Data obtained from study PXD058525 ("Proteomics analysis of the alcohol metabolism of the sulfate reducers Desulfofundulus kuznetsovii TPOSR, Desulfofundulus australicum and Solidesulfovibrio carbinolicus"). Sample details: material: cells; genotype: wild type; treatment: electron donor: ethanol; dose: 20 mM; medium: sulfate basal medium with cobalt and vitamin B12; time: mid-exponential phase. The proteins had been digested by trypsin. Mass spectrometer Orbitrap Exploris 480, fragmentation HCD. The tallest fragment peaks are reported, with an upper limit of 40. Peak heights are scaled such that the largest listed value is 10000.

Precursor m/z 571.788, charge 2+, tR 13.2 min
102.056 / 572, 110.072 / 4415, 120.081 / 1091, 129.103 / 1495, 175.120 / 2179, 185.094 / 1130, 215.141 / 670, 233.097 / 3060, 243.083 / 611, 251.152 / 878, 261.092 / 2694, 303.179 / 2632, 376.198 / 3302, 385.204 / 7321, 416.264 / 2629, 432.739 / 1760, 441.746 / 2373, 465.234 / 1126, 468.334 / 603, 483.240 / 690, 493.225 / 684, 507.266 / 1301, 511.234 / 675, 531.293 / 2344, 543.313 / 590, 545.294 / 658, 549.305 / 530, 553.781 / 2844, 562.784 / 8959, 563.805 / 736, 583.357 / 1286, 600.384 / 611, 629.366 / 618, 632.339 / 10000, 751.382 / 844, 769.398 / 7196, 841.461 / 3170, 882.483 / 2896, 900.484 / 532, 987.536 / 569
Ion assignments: 175.120 (y1+), 416.264 (y3+), 531.293 (y4+), 632.339 (y5+), 769.398 (y6+), 385.204 (y6++), 882.483 (y7+), 441.746 (y7++), 507.266 (y8++), 261.092 (b2+), 511.234 (b4+), 751.382 (y6-H2O+), 376.198 (y6-H2O++), 432.739 (y7-H2O++), 243.083 (b2-H2O+), 493.225 (b4-H2O+), 102.056 (a1+), 233.097 (a2+), 483.240 (a4+), 562.784 (parent-H2O++), 251.152 (int. LH), 110.072 (imm(H))
Rank 1: EMLHTDQLR
Probability: 99%
PTMs: none | Elemental formula: C47H79N15O16S | Explained intensity: 76% | Protein: UDP-N-acetylmuramoylalanine--D-glutamate ligase (murD, A0A4P6HJN9) | Protein positions: 3-11 | Neutral mass: 1141.561 Da | Order taken from the database: Q7-L8